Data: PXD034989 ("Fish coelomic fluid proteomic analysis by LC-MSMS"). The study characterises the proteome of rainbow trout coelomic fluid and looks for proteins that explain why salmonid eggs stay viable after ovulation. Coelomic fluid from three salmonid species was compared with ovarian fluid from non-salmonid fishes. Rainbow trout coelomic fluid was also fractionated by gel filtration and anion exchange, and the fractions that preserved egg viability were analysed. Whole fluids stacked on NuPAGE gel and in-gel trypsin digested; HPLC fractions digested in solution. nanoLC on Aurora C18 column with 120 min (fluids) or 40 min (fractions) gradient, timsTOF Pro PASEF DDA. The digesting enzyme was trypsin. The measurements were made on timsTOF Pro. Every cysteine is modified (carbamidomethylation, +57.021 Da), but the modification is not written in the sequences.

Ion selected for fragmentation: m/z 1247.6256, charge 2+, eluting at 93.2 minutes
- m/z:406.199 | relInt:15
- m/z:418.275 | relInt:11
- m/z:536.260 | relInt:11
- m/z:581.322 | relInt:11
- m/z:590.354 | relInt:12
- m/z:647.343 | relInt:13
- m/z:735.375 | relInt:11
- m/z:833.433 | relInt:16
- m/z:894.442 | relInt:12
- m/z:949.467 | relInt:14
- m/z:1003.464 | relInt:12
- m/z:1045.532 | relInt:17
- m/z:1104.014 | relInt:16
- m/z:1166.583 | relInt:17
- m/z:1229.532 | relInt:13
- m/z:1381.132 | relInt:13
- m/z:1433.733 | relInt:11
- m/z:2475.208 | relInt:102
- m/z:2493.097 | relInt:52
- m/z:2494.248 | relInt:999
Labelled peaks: 590.354 = y_6+, 833.433 = y_8+ +NE, 406.199 = b_3+ +IYE, 647.343 = b_5+ +QL, 1433.733 = b_13+
Ranking: {"IYEQLSGTEILDAIDNEATGTLK": "60%", "something unlisted": "40%"}